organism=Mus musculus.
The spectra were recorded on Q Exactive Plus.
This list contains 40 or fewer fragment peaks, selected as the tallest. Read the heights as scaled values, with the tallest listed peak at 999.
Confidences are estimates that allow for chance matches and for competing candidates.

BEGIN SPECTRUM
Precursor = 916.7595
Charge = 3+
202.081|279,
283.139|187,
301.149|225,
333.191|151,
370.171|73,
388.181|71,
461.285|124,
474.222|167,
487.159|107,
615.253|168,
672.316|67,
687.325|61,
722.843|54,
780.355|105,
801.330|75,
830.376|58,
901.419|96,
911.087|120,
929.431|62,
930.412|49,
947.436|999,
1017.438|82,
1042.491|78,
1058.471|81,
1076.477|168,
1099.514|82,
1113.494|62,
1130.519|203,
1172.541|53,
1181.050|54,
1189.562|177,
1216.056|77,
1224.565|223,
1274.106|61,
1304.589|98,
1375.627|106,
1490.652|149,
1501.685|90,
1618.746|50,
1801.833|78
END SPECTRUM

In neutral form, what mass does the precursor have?
2747.257 Da, where the mass equals 3 times (m/z − 1.00728).

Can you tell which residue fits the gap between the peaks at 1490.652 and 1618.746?
Delta = 128.094; match: lysine (K) (residue mass 128.095).

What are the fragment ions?
333.191,y2 +WK
461.285,y3 +K
947.436,y7
474.222,y7 2+
1076.477,y8 +E
1189.562,y9 +L
1304.589,y10 +D
1375.627,y11 +A
1490.652,y12 +D
1618.746,y13 +K
1042.491,y17 2+
1099.514,y18 2+ +N
1181.050,y19 2+ +Y
1224.565,y20 2+ +S
1274.106,y21 2+ +V
202.081,b2 +NS
301.149,b3 +V
388.181,b4 +S
1017.438,b9
1130.519,b10 +I
687.325,b12 2+ +KD
722.843,b13 2+ +A
780.355,b14 2+ +D
1801.833,b16 +LE
901.419,b16 2+
929.431,y7-H2O
930.412,y7-NH3
1058.471,y8-H2O
1172.541,y9-NH3
1216.056,y20-NH3 2+
283.139,b3-H2O
370.171,b4-H2O
1113.494,b10-NH3
911.087,precursor-NH3 3+
487.159,int(PC[Carbamidomethyl]ND)
615.253,int(PC[Carbamidomethyl]NDK)
801.330,int(PC[Carbamidomethyl]NDKW)

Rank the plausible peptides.
NSVSYNHTNIKDADLEPC[Carbamidomethyl]NDKWK
Assignment confidence: very strong

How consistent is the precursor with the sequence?
Calculation gives m/z 916.7609, hence an error of -1.6 ppm.